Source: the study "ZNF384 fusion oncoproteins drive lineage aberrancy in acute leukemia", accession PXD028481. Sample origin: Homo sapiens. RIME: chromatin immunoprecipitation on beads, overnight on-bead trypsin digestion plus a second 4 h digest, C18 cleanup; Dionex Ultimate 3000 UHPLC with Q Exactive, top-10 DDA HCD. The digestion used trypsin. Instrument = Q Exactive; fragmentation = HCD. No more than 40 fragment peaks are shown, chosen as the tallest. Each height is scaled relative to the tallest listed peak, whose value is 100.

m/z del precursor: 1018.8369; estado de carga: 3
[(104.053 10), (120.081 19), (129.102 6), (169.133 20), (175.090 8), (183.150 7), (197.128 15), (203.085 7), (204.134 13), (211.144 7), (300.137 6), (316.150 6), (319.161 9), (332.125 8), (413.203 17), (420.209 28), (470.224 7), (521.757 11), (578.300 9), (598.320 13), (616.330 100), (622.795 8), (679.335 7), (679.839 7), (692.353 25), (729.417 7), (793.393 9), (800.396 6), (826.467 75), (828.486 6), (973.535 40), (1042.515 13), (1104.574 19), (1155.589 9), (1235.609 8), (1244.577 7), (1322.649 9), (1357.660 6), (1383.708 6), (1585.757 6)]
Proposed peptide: MAPVGTDKELSDLLDFSMMFPLPVTN[+0.9840]GK
Conf.: confident, 99%
Also possible: nothing close
Mods: deamidation on N26
Formula: C136H216N30O43S3
Monoisotopic mass: 3053.4800 Da
Precursor error: +2.9 ppm
Fragment assignments:
204.134: y2
319.161: y3
420.209: y4
616.330: y6
729.417: y7
826.467: y8
973.535: y9
1104.574: y10
1235.609: y11
1322.649: y12
203.085: b2
300.137: b3
800.396: b8
1042.515: b10
1244.577: b12
622.795: b12++
1357.660: b13
679.335: b13++
793.393: b15++
129.102: y1-H2O
598.320: y6-H2O
175.090: a2
169.133: internal PV-CO
183.150: internal PL-CO
197.128: internal PV
211.144: internal PL
316.150: internal LSD
413.203: internal PVTN[+0.9840]
470.224: internal PVGTD
104.053: immonium M
120.081: immonium F
679.839: b13++ iso1